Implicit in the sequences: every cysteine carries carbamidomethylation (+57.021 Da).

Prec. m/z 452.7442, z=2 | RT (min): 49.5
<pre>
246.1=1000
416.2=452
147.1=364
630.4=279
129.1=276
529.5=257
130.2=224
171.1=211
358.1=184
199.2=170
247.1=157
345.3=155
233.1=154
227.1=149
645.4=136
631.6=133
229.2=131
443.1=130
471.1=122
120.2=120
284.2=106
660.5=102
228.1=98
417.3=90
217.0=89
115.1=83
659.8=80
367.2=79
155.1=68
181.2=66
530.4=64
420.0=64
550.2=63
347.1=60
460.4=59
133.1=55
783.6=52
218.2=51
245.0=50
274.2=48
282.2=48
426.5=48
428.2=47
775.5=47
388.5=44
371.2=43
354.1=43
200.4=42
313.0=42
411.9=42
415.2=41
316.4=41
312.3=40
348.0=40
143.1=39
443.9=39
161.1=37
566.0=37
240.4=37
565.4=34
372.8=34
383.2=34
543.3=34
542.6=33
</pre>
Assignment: EDMLAVVK, near certain, 99%
Mods: none
Molecular formula: C39H69N9O13S
Calculated mass: 903.4736 Da
Bonds covered: 7 of 7
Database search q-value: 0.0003
Protein match: DNA-directed RNA polymerase subunit beta (rpoB, A9W8N8)
Location: 431-438
Protein's organism: Methylorubrum extorquens
Order not shown by the fragments: none
Annotated peaks: 129.1 y1-H2O, 147.1 y1, 217.0 a2, 227.1 b2-H2O, 229.2 y2-NH3, 245.0 b2, 246.1 y2, 345.3 y3, 358.1 b3-H2O, 416.2 y4, 417.3 y4 13C, 471.1 b4-H2O, 529.5 y5, 530.4 y5 13C, 660.5 y6, 775.5 y7

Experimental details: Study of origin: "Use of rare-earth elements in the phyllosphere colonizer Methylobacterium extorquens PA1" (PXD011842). Taxonomy: Methylorubrum extorquens PA1. Conditions of this sample: strain: PA1; material: bacterial cells. The proteins had been digested by trypsin. Data were collected with HCD fragmentation on Orbitrap Fusion. Fragment m/z values are accurate only to about 0.5.